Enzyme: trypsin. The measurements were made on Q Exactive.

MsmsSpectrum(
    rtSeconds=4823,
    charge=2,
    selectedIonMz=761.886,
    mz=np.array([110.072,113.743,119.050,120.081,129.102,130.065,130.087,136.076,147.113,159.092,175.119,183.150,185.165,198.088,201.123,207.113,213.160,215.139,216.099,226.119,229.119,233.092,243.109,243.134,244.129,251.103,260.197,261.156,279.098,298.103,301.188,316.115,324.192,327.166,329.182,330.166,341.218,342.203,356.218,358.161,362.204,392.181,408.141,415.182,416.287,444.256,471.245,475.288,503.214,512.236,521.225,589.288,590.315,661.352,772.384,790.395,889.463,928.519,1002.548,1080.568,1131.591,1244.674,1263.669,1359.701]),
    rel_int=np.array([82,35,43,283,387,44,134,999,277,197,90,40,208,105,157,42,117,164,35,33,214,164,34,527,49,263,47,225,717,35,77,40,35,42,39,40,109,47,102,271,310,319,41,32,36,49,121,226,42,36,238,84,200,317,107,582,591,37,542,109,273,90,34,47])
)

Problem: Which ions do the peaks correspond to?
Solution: 147.113 y1 +K, 261.156 y2 +N, 362.204 y3 +T, 475.288 y4 +L, 590.315 y5 +D, 661.352 y6 +A, 790.395 y7 +E, 889.463 y8 +V, 1002.548 y9 +L, 1131.591 y10 +E, 1244.674 y11 +L, 1359.701 y12 +D, 279.098 b2 +YD, 392.181 b3 +L, 521.225 b4 +E, 129.102 y1-H2O, 130.087 y1-NH3, 244.129 y2-NH3, 772.384 y7-H2O, 503.214 b4-H2O, 251.103 a2, 185.165 int LV-CO, 198.088 int TN-H2O, 201.123 int DL-CO, 213.160 int LV, 215.139 int LT, 216.099 int TN, 229.119 int DL, 243.134 int LE, 298.103 int EAD-H2O, 316.115 int EAD, 324.192 int ELV-H2O, 329.182 int LTN, 330.166 int DLT, 342.203 int ELV, 356.218 int LEL, 358.161 int DLE, 415.182 int VEAD, 471.245 int DLEL, 136.076 immonium Y

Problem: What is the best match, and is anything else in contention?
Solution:
* YDLELVEADLTNK - confident, 99%